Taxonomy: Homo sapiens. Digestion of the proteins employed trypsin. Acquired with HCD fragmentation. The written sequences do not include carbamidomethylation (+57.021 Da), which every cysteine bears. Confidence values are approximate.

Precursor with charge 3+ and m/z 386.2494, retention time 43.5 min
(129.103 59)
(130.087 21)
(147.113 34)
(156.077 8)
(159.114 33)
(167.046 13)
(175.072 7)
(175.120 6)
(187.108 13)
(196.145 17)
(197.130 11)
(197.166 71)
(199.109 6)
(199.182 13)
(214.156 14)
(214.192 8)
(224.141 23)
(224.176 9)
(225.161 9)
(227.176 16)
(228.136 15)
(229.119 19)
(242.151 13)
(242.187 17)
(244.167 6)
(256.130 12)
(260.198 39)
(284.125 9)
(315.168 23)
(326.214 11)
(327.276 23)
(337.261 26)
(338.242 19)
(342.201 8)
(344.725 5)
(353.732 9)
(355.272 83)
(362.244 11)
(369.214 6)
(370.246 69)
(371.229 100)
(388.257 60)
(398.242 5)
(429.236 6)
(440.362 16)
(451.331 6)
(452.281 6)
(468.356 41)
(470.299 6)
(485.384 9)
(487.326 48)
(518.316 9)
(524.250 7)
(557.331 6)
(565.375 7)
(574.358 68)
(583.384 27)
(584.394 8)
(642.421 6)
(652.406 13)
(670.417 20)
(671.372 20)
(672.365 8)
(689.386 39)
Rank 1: KILLDSVQLK
Estimated probability: 0.99
Modifications: none | Formula: C53H97N13O15 | Monoisotopic mass: 1155.7227 Da | Explained intensity: 80% | Cleavages seen: 8 of 9 | Source protein: 1-phosphatidylinositol 3-phosphate 5-kinase (PIKFYVE, Q9Y2I7) | Residues the ladder does not order: K1-I2
Assignments:
(129.103 59) (y1-H2O)
(130.087 21) (y1-NH3)
(147.113 34) (y1)
(156.077 8) (n/a)
(159.114 33) (internal SV-CO)
(167.046 13) (n/a)
(175.072 7) (n/a)
(175.120 6) (n/a)
(187.108 13) (internal SV)
(196.145 17) (n/a)
(197.130 11) (n/a)
(197.166 71) (n/a)
(199.109 6) (n/a)
(199.182 13) (internal IL-CO)
(214.156 14) (internal QL-CO)
(214.192 8) (a2)
(224.141 23) (n/a)
(224.176 9) (b2-H2O)
(225.161 9) (b2-NH3)
(227.176 16) (internal IL)
(228.136 15) (internal VQ)
(229.119 19) (internal LD)
(242.151 13) (internal QL)
(242.187 17) (b2)
(244.167 6) (y4^2+)
(256.130 12) (n/a)
(260.198 39) (y2)
(284.125 9) (n/a)
(315.168 23) (internal SVQ)
(326.214 11) (n/a)
(327.276 23) (a3)
(337.261 26) (b3-H2O)
(338.242 19) (b3-NH3)
(342.201 8) (internal LLD)
(344.725 5) (n/a)
(353.732 9) (n/a)
(355.272 83) (b3)
(362.244 11) (n/a)
(369.214 6) (n/a)
(370.246 69) (y3-H2O)
(371.229 100) (y3-NH3)
(388.257 60) (y3)
(398.242 5) (n/a)
(429.236 6) (internal LLDS)
(440.362 16) (a4)
(451.331 6) (b4-NH3)
(452.281 6) (n/a)
(468.356 41) (b4)
(470.299 6) (y4-NH3)
(485.384 9) (n/a)
(487.326 48) (y4)
(518.316 9) (n/a)
(524.250 7) (n/a)
(557.331 6) (y5-NH3)
(565.375 7) (b5-H2O)
(574.358 68) (y5)
(583.384 27) (b5)
(584.394 8) (n/a)
(642.421 6) (a6)
(652.406 13) (b6-H2O)
(670.417 20) (b6)
(671.372 20) (y6-H2O)
(672.365 8) (y6-NH3)
(689.386 39) (y6)